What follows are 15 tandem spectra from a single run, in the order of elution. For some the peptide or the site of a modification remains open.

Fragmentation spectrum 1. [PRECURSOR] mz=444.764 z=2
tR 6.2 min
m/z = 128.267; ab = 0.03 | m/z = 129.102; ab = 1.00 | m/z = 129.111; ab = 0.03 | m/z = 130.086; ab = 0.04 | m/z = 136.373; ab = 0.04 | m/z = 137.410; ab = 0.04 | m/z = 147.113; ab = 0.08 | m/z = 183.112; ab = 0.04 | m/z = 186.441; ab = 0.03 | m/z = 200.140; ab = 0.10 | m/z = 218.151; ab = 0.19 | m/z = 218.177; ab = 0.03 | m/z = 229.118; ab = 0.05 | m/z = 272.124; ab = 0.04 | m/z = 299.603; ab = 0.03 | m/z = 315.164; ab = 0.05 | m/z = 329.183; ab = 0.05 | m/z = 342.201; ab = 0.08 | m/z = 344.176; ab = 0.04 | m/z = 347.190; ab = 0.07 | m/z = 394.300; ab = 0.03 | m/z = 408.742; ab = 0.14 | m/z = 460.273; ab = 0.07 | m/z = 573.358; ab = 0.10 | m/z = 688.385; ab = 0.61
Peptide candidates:
  AKDLIEAK at M+1 [99%]
Modifications: none
Intensity explained: 89%
Residues whose order the peaks leave open: none
Peaks accounted for: 129.10 -> y1-H2O | 688.39 -> y6 | 218.15 -> y2 | 408.74 -> y7^2 | 200.14 -> b2 | 573.36 -> y5 | 147.11 -> y1 | 342.20 -> internal DLI | 460.27 -> y4 | 347.19 -> y3 | 329.18 -> y3-H2O | 229.12 -> internal DL | 315.16 -> b3 | 130.09 -> y1-NH3 | 183.11 -> b2-NH3

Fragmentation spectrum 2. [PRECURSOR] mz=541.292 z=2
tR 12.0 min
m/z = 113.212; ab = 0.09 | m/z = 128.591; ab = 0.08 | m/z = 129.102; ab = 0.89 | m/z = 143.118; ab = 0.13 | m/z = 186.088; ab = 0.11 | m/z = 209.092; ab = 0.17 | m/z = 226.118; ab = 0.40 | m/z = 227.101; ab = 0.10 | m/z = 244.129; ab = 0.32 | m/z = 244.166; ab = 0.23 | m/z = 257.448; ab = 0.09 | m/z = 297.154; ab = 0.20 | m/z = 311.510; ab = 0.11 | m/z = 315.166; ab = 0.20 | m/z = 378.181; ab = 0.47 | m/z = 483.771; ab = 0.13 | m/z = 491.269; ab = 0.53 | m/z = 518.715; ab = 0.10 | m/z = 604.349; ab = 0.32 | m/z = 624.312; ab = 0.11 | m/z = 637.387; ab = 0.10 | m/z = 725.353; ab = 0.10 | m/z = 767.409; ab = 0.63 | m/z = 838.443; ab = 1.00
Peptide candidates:
  DKAYILC[Propionamide]GK [40%]
  none of these [60%]
Peaks accounted for: 838.44 -> y7 | 129.10 -> y1-H2O | 767.41 -> y6 | 491.27 -> y4 | 378.18 -> y3 | 226.12 -> b2-H2O | 604.35 -> y5 | 244.13 -> b2 | 315.17 -> b3 | 297.15 -> b3-H2O | 483.77 -> y8^2 | 227.10 -> b2-NH3

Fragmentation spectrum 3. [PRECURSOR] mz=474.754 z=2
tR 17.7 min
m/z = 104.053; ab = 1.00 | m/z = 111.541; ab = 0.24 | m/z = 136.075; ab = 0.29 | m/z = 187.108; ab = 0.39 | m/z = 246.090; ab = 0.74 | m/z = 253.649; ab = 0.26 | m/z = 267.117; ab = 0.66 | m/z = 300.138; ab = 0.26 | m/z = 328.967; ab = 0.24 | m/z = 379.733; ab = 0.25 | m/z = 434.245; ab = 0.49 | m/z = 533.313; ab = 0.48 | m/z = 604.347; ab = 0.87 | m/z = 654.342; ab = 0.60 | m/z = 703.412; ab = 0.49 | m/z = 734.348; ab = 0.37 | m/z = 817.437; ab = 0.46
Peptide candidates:
  MNVAVC[Propionamide]IK [75%]
  none of these [25%]
Peaks accounted for: 104.05 -> imm M | 604.35 -> y5 | 246.09 -> b2 | 703.41 -> y6 | 434.25 -> y3 | 533.31 -> y4

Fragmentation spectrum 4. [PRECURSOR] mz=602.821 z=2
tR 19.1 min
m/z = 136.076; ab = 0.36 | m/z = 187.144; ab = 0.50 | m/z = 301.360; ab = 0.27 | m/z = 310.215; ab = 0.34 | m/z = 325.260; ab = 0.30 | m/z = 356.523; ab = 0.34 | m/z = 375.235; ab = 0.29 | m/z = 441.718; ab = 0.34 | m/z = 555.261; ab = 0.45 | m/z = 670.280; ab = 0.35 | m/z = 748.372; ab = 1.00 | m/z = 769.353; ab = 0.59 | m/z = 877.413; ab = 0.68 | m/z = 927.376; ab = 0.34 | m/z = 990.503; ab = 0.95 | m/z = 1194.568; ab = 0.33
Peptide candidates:
  LTLEC[Propionamide]AQSIR [40%]
  none of these [60%]
Peaks accounted for: 748.37 -> y6 | 990.50 -> y8 | 877.41 -> y7 | 187.14 -> a2 | 310.22 -> b3-H2O | 375.24 -> y3

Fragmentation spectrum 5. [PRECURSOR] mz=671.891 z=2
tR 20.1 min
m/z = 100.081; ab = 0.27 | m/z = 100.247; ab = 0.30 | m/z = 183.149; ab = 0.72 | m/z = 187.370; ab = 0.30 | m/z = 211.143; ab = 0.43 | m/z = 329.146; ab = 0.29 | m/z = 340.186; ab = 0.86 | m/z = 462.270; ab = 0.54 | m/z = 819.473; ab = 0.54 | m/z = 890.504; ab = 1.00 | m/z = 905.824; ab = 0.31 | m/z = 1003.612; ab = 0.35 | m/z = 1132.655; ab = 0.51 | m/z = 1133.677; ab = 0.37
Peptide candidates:
  PIEIAASKAPAFK [90%]
Modifications: none
Intensity explained: 60%
Specificity: one end was not made by the enzyme
Residues whose order the peaks leave open: P1-I2, A6-A9, P10-K13
Peaks accounted for: 890.50 -> y9 | 340.19 -> b3 | 183.15 -> a2 | 462.27 -> y4 | 819.47 -> y8 | 211.14 -> b2

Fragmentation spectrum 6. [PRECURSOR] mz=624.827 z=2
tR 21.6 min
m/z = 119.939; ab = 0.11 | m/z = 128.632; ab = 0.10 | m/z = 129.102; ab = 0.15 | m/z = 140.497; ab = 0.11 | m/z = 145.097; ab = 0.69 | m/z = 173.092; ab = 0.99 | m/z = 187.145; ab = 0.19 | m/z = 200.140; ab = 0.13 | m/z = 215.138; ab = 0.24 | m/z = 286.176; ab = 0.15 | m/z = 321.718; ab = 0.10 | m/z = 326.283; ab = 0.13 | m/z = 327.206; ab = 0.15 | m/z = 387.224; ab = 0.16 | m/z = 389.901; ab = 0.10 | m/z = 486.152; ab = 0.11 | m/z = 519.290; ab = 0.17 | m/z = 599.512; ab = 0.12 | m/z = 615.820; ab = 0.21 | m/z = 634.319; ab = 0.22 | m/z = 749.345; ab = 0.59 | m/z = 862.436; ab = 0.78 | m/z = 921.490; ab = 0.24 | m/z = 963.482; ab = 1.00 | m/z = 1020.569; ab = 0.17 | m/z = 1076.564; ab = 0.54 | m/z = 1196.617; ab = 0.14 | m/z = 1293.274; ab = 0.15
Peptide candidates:
  TALTLDDC[Propionamide]VVK [70%]
  none of these [30%]
Peaks accounted for: 963.48 -> y8 | 173.09 -> b2 | 862.44 -> y7 | 145.10 -> a2 | 749.35 -> y6 | 1076.56 -> y9 | 215.14 -> internal LT | 634.32 -> y5 | 615.82 -> precursor-H2O^2 | 187.15 -> internal LT-CO | 519.29 -> y4 | 387.22 -> b4 | 286.18 -> b3 | 129.10 -> y1-H2O

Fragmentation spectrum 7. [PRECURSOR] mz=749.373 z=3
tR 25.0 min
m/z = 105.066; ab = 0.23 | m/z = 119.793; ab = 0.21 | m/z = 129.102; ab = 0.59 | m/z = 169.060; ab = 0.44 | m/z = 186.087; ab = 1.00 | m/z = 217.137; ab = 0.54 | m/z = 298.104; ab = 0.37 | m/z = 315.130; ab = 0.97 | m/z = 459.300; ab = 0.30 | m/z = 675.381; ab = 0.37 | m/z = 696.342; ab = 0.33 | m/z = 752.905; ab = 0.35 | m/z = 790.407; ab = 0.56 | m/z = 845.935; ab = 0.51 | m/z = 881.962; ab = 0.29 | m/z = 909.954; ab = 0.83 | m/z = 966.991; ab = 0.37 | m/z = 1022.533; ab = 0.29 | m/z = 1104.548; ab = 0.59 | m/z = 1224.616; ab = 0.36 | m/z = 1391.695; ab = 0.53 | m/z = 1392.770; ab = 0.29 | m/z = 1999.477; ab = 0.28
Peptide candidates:
  GQELGAGEIC[Propionamide]INSIDTDGVKR [75%]
  none of these [25%]
Peaks accounted for: 186.09 -> b2 | 315.13 -> b3 | 909.95 -> y17^2 | 1104.55 -> y10 | 790.41 -> y7 | 1391.70 -> y12 | 845.94 -> y15^2 | 169.06 -> b2-NH3 | 675.38 -> y6 | 298.10 -> b3-NH3 | 752.91 -> y13^2 | 696.34 -> y12^2 | 459.30 -> y4

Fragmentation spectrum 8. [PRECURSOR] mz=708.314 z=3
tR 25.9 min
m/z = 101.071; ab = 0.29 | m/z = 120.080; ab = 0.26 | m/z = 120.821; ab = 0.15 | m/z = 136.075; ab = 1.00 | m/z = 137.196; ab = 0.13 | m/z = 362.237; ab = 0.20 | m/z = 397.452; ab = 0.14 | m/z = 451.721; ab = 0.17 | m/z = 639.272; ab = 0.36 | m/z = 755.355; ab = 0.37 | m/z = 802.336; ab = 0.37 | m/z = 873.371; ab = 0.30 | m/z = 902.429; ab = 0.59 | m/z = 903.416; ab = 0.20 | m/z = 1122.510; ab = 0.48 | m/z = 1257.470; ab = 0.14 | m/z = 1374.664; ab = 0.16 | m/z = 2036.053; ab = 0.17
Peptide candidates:
  GDHTDLYAQGYFDYDSKK [90%]
Modifications: none
Intensity explained: 80%
Specificity: one end was not made by the enzyme
Residues whose order the peaks leave open: G1-L6, G10-Y11, D13-D15, S16-K18
Peaks accounted for: 136.08 -> imm Y | 902.43 -> y7 | 1122.51 -> y9 | 802.34 -> b7 | 755.36 -> y6 | 639.27 -> b6 | 873.37 -> b8 | 101.07 -> imm Q | 120.08 -> imm F | 362.24 -> y3 | 451.72 -> y7^2

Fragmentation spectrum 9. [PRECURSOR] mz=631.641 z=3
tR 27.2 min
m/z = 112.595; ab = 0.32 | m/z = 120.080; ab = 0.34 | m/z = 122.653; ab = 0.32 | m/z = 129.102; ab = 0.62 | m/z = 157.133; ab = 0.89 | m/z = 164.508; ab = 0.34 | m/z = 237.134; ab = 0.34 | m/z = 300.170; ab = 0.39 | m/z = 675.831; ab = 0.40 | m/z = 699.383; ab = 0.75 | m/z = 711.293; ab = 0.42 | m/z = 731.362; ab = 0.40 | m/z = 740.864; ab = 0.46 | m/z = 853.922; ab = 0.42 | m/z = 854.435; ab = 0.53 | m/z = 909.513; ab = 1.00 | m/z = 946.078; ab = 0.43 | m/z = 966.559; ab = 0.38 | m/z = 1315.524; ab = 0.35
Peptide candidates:
  HVDACNANTGPIFLTYR at M+1 [90%]
Modifications: none
Intensity explained: 36%
Residues whose order the peaks leave open: H1-V2, D3-A7, N8-T9, P11-I12, F13-R17
Peaks accounted for: 909.51 -> y7 | 699.38 -> y5 | 711.29 -> b7 | 966.56 -> y8 | 120.08 -> imm F | 237.13 -> b2

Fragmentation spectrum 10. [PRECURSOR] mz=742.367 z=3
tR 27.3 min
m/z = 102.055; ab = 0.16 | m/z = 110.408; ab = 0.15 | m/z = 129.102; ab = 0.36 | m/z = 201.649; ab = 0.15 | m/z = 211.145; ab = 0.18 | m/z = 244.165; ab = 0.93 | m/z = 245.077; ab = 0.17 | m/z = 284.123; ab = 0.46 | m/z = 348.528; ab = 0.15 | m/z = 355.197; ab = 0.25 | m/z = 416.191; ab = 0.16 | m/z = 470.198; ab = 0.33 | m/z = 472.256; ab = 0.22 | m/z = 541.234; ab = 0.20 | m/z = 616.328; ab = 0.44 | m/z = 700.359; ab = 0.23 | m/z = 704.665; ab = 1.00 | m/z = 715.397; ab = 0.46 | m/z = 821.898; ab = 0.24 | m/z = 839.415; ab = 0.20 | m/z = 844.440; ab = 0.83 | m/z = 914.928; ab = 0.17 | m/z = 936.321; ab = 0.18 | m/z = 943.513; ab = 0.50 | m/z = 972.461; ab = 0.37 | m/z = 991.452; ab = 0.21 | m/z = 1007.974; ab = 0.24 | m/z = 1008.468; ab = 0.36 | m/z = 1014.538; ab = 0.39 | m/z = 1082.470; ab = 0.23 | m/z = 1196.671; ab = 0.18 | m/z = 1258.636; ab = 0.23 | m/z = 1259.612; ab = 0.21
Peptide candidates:
  IPADWANAQDEAVEVKDEPK [90%]
Modifications: none
Intensity explained: 82%
Specificity: one end was not made by the enzyme
Residues whose order the peaks leave open: A6-A8, K16-E18, P19-K20
Peaks accounted for: 704.67 -> y19^3 | 244.17 -> y2 | 844.44 -> y7 | 943.51 -> y8 | 715.40 -> y6 | 284.12 -> internal PAD | 616.33 -> y5 | 1014.54 -> y9 | 972.46 -> y17^2 | 1008.47 -> y18^2 isotope | 129.10 -> y1-H2O | 355.20 -> y3-H2O | 1007.97 -> y18^2 | 821.90 -> y15^2 | 1082.47 -> b10 | 1258.64 -> y11 | 472.26 -> y8^2 | 991.45 -> b18^2 | 839.42 -> b8 | 211.15 -> b2 | 914.93 -> y16^2 | 245.08 -> internal DE | 102.06 -> imm E

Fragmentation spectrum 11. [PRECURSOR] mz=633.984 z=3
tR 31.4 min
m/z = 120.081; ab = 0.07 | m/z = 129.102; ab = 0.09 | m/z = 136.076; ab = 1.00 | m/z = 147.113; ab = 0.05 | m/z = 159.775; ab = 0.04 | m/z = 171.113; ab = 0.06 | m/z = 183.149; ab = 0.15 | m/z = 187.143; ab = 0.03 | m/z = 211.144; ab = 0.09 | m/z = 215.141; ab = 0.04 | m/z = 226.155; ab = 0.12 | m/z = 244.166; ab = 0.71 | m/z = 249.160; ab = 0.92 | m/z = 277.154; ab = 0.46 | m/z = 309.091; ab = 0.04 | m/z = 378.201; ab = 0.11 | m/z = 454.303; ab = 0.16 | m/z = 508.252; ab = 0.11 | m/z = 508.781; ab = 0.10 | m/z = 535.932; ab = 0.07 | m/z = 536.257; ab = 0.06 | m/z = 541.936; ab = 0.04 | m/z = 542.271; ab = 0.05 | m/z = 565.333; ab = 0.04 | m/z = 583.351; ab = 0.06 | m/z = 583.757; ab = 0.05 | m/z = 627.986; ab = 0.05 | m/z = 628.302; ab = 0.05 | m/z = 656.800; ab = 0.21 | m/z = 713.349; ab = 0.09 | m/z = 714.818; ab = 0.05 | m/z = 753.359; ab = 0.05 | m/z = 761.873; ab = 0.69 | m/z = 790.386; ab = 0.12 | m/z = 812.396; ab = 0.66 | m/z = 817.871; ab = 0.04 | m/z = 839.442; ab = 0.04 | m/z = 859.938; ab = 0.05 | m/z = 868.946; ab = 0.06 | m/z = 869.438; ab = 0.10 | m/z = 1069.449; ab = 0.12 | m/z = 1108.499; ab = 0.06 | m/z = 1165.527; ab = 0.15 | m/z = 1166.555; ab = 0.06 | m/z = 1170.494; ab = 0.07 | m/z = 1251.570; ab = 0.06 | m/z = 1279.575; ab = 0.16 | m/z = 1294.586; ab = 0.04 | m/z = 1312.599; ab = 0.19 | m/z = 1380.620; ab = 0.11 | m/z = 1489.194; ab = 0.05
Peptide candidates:
  YLTPIFGTEASDEPLPK plus a sodium ion in place of a proton (+21.982 Da), site not determined [90%]
Peaks accounted for: 136.08 -> imm Y | 249.16 -> a2 | 244.17 -> y2 | 761.87 -> y14^2 | 812.40 -> y15^2 | 277.15 -> b2 | 656.80 -> y12^2 | 1312.60 -> y12 | 454.30 -> y4 | 1165.53 -> y11 | 183.15 -> internal PI-CO | 226.16 -> y2-H2O | 378.20 -> b3 | 508.25 -> y14^3 | 129.10 -> y1-H2O | 713.35 -> y13^2 | 211.14 -> internal PI | 120.08 -> imm F | 868.95 -> y16^2 | 583.35 -> y5 | 1108.50 -> y10 | 628.30 -> precursor-NH3^3 | 859.94 -> y16-H2O^2 | 147.11 -> y1 | 542.27 -> y15^3 isotope | 753.36 -> y14-NH3^2 | 627.99 -> precursor-H2O^3 | 215.14 -> internal LT | 1294.59 -> y12-H2O | 541.94 -> y15^3 | 565.33 -> y5-H2O | 187.14 -> internal LT-CO

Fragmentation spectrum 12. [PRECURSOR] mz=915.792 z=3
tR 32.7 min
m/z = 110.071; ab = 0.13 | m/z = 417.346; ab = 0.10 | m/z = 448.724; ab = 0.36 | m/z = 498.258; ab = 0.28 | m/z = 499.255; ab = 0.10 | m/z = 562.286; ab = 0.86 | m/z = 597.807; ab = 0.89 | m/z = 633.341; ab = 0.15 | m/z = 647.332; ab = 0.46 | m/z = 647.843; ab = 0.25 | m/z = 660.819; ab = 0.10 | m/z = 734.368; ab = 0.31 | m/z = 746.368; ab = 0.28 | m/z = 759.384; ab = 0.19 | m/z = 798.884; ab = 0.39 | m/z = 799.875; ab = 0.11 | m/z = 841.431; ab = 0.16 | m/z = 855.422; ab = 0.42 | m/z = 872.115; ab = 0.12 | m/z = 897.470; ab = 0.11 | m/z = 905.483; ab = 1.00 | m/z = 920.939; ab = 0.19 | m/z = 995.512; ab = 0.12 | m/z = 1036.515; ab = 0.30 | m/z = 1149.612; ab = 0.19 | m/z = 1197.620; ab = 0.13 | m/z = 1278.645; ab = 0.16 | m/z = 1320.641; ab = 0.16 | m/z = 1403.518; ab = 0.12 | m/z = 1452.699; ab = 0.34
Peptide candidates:
  RMTLEGAHVQAVC[Propionamide]ELMPYSNGLVR [40%]
  none of these [60%]
Peaks accounted for: 905.48 -> y8 | 597.81 -> b11^2 | 562.29 -> b10^2 | 647.33 -> b12^2 | 855.42 -> b15^2 | 798.88 -> b14^2 | 448.72 -> b8^2 | 1452.70 -> y12 | 734.37 -> b13^2 | 1036.52 -> y9 | 498.26 -> b9^2 | 1149.61 -> y10 | 920.94 -> b16^2 | 759.38 -> b7 | 1278.65 -> y11 | 110.07 -> imm H | 995.51 -> b9

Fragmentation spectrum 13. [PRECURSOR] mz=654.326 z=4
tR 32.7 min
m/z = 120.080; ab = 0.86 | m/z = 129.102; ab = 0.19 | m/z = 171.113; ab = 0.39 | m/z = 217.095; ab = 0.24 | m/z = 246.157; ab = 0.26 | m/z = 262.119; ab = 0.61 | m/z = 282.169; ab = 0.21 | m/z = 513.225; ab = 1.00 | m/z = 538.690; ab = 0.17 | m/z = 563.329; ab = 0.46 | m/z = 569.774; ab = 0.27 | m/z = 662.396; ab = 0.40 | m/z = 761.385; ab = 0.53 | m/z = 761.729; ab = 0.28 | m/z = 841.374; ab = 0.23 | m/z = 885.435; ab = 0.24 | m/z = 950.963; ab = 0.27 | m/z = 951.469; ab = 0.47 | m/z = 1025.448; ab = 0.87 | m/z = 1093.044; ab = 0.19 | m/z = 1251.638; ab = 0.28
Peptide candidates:
  FNAPGNIMYEKVC[Propionamide]ADLDVPYKR [35%]
  none of these [65%]
Peaks accounted for: 120.08 -> imm F | 262.12 -> b2 | 761.39 -> y19^3 | 951.47 -> y15^2 isotope | 563.33 -> y4 | 662.40 -> y5 | 950.96 -> y15^2 | 885.44 -> y14^2 | 282.17 -> y4^2 | 1093.04 -> y18^2

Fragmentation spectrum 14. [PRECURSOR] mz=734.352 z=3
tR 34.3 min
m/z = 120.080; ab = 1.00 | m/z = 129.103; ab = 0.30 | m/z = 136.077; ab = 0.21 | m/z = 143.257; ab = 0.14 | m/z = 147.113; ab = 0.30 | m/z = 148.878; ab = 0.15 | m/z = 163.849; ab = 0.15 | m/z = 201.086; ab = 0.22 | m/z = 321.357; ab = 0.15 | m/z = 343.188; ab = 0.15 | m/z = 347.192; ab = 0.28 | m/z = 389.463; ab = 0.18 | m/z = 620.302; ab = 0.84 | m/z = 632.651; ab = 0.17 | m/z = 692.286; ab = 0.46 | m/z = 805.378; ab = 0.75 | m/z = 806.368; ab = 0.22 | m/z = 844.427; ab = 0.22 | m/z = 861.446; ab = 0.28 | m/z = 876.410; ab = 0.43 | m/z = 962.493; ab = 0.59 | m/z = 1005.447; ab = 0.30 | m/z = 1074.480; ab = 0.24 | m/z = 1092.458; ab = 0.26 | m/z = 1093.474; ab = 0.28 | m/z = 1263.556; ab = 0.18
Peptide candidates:
  KEGFDDIAESFTQIC[Propionamide]VAEK [70%]
  none of these [30%]
Peaks accounted for: 120.08 -> imm F | 620.30 -> y5 | 805.38 -> b7 | 962.49 -> y8 | 692.29 -> b6 | 876.41 -> b8 | 129.10 -> y1-H2O | 1005.45 -> b9 | 147.11 -> y1 | 347.19 -> y3 | 861.45 -> y7 | 1074.48 -> b10-H2O | 201.09 -> internal AE | 844.43 -> y7-NH3

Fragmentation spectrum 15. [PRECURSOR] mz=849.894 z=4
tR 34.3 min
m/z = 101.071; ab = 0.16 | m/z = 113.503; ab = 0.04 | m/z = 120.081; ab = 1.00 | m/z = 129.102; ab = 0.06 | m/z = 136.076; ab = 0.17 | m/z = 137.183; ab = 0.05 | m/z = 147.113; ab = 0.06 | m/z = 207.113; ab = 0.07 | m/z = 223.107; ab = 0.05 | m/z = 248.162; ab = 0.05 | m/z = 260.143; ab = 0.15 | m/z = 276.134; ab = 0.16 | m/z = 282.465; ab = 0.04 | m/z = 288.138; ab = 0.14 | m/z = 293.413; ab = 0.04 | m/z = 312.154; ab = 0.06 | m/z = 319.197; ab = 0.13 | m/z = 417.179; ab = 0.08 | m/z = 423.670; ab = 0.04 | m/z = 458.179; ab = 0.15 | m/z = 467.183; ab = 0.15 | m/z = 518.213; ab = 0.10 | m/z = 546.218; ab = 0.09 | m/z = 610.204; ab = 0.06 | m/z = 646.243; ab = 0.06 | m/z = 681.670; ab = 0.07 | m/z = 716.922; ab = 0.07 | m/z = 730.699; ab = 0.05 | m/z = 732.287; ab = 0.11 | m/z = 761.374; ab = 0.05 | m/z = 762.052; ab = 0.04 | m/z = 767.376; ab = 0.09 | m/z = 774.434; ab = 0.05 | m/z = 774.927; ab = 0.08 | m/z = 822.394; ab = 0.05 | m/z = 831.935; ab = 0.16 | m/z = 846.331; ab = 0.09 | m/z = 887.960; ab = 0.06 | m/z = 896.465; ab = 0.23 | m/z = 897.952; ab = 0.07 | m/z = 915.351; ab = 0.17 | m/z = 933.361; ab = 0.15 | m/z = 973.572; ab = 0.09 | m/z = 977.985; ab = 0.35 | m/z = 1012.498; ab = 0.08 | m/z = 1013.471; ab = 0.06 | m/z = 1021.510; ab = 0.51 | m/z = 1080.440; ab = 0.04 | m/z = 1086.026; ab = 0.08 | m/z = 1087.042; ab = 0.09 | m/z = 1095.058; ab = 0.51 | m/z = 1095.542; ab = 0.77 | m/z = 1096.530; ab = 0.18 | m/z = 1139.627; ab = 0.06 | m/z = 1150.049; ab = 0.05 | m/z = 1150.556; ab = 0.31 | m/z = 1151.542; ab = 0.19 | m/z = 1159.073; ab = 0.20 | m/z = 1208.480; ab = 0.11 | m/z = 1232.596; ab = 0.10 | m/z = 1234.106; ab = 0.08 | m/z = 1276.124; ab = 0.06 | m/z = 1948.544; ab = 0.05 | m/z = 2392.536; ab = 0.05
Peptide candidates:
  LC[Propionamide]EEGENSFQFSYEDDMSIKDKINAIATK [75%]
  none of these [25%]
Peaks accounted for: 120.08 -> imm F | 1095.06 -> y19^2 | 1021.51 -> y18^2 | 977.99 -> y17^2 | 1150.56 -> y20-NH3^2 | 896.47 -> y16^2 | 1159.07 -> y20^2 | 915.35 -> b8-H2O | 136.08 -> imm Y | 101.07 -> imm Q | 831.94 -> y15^2 | 276.13 -> internal FQ | 933.36 -> b8 | 260.14 -> a2 | 288.14 -> b2 | 319.20 -> y3 | 732.29 -> b6 | 1208.48 -> b10 | 1232.60 -> y21^2 | 846.33 -> b7 | 973.57 -> y9 | 546.22 -> b4 | 1012.50 -> y18-H2O^2 | 1086.03 -> y19-H2O^2 | 417.18 -> b3 | 716.92 -> y13^2 | 129.10 -> y1-H2O | 147.11 -> y1 | 887.96 -> y16-NH3^2 | 1276.12 -> y22^2 | 1150.05 -> y20-H2O^2 | 774.43 -> y14^2 | 248.16 -> y2 | 1080.44 -> b9

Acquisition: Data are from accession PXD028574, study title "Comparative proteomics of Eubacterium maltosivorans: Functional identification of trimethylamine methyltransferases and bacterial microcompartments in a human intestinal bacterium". In terms of species, the sample is from Eubacterium maltosivorans. Eubacterium maltosivorans, a human gut bacterium, was grown on different quaternary amines (carnitine, choline, betaine) and a further condition to identify proteins such as trimethylamine methyltransferases and bacterial microcompartment proteins involved in their degradation. Each condition was done in two biological replicates and analysed by shotgun proteomics. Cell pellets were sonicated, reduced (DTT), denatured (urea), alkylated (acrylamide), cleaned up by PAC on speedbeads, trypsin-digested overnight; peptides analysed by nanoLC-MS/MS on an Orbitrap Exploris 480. Experimental condition: material: cells; medium: basal medium with 2.5 g/L peptone and 2.5 g/L yeast extract; time: late exponential phase. The protein sample was treated with trypsin for digestion. Mass spectrometer: Orbitrap Exploris 480. Fragmentation method: HCD.